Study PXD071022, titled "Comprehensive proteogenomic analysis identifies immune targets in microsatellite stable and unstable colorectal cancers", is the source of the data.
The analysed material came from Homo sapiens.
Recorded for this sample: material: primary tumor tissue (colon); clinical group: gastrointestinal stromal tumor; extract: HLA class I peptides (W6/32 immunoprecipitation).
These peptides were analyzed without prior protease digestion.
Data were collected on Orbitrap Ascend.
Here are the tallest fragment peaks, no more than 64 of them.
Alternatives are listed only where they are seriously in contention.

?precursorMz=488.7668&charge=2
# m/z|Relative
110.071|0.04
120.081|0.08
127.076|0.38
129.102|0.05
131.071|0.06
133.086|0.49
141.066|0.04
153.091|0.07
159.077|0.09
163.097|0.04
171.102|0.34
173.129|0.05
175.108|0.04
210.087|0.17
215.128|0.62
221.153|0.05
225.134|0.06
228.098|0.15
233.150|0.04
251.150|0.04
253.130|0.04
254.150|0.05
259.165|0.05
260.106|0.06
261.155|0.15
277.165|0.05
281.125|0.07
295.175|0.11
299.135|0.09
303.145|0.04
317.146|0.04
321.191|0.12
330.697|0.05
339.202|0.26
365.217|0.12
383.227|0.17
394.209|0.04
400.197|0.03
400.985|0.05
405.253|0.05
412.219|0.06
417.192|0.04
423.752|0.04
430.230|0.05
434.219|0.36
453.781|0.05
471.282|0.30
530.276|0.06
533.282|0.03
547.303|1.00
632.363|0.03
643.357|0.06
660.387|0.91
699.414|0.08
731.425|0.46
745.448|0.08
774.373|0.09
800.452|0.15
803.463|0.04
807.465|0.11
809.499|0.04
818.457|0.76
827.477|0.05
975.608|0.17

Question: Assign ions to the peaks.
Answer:
y3: 434.219
y4: 547.303
y5: 660.387
y5++: 330.697
y6: 731.425
y7: 818.457
b2: 159.077
b4: 317.146
b5: 430.230
b7: 699.414
b8: 827.477
y2-H2O: 260.106
y3-NH3: 417.192
y4-NH3: 530.276
y5-NH3: 643.357
y7-H2O: 800.452
b2-H2O: 141.066
b3-H2O: 228.098
b4-H2O: 299.135
b5-H2O: 412.219

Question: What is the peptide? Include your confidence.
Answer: GTSALIRQM [near certain, 99%]

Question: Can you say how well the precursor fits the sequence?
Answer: Error in ppm: +1.9 (calculated m/z 488.7659).

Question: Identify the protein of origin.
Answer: MAP7 domain-containing protein 3 (MAP7D3, Q8IWC1), residues 192 to 200.